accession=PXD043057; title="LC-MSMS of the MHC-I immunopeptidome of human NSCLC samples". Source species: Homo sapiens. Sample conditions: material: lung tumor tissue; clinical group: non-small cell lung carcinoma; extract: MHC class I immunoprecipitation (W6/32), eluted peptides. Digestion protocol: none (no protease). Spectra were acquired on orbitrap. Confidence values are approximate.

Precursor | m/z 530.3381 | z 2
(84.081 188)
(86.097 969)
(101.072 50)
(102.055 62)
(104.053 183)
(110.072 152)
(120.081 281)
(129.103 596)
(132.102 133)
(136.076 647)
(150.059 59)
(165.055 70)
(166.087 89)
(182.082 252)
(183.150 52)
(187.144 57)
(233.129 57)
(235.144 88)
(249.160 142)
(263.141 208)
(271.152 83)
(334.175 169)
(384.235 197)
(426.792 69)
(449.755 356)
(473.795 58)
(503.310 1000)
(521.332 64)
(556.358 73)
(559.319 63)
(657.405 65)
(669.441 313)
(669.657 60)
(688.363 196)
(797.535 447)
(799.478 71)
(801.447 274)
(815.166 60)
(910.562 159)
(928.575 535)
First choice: KRSAILKMI [very high, 98%]
Modifications: none | Protein: Allograft inflammatory factor 1 (AIF1, P55008) | Observed mass: 1058.662 Da
Ion assignments: 86.097: imm L/I, 928.575: b8, 797.535: b7, 669.441: b6, 263.141: y2, 84.081: imm K-NH3, 104.053: imm M, 910.562: b8-H2O, 132.102: y1, 556.358: b5, 521.332: prec-H2O^2+